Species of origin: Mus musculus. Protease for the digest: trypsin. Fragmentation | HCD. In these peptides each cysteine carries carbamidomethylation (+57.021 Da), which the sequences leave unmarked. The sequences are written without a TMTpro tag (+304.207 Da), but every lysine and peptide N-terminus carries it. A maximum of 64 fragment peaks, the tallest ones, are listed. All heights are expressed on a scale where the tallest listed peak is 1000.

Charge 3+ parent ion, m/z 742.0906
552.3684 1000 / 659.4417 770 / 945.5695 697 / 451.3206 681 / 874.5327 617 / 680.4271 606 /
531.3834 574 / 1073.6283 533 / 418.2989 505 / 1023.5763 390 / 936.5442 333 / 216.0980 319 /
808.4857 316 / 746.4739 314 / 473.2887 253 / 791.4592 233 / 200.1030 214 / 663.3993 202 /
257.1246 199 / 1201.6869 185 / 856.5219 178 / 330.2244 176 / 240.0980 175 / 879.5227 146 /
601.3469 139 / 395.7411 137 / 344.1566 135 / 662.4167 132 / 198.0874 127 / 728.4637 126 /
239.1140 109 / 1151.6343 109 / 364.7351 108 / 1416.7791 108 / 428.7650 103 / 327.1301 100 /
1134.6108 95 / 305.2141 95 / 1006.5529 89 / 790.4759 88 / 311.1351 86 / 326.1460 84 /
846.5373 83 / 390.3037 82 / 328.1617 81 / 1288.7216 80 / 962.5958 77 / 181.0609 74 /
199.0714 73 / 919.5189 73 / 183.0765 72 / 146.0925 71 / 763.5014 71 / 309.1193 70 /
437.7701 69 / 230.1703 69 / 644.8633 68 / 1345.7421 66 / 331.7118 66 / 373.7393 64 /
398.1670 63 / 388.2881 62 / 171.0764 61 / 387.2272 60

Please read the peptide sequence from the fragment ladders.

The precursor m/z of 742.0906 at charge 3+ translates to a neutral mass of 2223.250 Da.

y fragments, read from the C-terminus, starting with one water and one proton (19.018):
y1 451.3206: +432.3028 = K(+304.21)
y2 552.3684: +101.0478 = T
y3 680.4271: +128.0587 = Q
y4 808.4857: +128.0586 = Q
y5 879.5227: +71.0370 = A
y6 936.5442: +57.0215 = G
y7 1023.5763: +87.0321 = S
y8 1151.6343: +128.0580 = Q
The whole peptide (MH+) lies 1072.62 above the last y ion, matching residues not identified by this step

Starting from a proton (1.007), the b series reads from the N-terminus:
b1 418.2989: +417.2916 = L/I with the terminal +304.21
b2 531.3834: +113.0845 = L/I
b3 659.4417: +128.0583 = Q
b4 746.4739: +87.0322 = S
b5 874.5327: +128.0588 = Q
b6 945.5695: +71.0368 = A
b7 1073.6283: +128.0588 = Q
b8 1201.6869: +128.0586 = Q
b9 1288.7216: +87.0347 = S
b10 1345.7421: +57.0205 = G
b11 1416.7791: +71.0370 = A

Match = LLQSQAQQSGAQQTK, mass (calc.) = 2223.247 Da. Note that the steps do not separate L from I.

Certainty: firm
Ion assignments: int. QS-H2O 198.0874 | int. QA 200.1030 | int. QS 216.0980 | int. QQ 257.1246 | intact tag 305.2141 | int. QSQ-H2O 326.1460 | int. QAQ 328.1617 | y3-H2O^2 331.7118 | int. QSQ 344.1566 | a1 390.3037 | y4-H2O^2 395.7411 | b1 418.2989 | y1 451.3206 | b2 531.3834 | y2 552.3684 | b3 659.4417 | y3-H2O 662.4167 | y3-NH3 663.3993 | y3 680.4271 | b4-H2O 728.4637 | b4 746.4739 | y4-H2O 790.4759 | y4-NH3 791.4592 | y4 808.4857 | a5 846.5373 | b5-H2O 856.5219 | b5 874.5327 | y5 879.5227 | y6-NH3 919.5189 | y6 936.5442 | b6 945.5695 | y7-NH3 1006.5529 | y7 1023.5763 | b7 1073.6283 | y8-NH3 1134.6108 | y8 1151.6343 | b8 1201.6869 | b9 1288.7216 | b10 1345.7421 | b11 1416.7791